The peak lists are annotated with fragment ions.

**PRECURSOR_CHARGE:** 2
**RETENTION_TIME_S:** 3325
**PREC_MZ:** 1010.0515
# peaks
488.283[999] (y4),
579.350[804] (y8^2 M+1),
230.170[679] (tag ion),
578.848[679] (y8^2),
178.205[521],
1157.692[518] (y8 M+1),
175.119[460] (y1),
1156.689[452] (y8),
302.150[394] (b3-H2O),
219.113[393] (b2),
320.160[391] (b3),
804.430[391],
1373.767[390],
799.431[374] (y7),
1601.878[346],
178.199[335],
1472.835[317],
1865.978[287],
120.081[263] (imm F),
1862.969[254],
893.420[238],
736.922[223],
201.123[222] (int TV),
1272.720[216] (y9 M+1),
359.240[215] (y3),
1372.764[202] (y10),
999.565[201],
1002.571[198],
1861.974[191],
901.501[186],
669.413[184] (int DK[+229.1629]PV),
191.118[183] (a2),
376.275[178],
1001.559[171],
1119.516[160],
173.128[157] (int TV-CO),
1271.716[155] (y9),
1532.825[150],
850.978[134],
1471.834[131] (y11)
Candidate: FATVEVTDK[+229.1629]PVDEALR (99%)
Molecular formula: C87[13C]4H148N21[15N]O29; Monoisotopic mass: 2018.0887 Da; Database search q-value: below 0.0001; Source protein: Heme-binding protein 1 (Hebp1, Q9R257); Residues: 41-56; Species: Mus musculus; Stretches of unproven order: F1-A2, V4-E5, P10-D12, A14-L15

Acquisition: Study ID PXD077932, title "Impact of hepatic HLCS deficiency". Sample: Mus musculus. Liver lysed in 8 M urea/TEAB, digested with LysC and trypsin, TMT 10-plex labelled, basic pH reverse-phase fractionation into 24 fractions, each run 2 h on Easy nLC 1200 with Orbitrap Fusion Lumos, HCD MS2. Recorded for this sample: run type: fraction series; material: liver; genotype: Hlcs floxed; time: 24 h fasted; tmt mix: eGFP-injected control and iCre-injected Hlcs liver knockout; fraction: 20. Digestion protease: trypsin. Peptides were fragmented with HCD and the spectra were recorded on Orbitrap Fusion Lumos.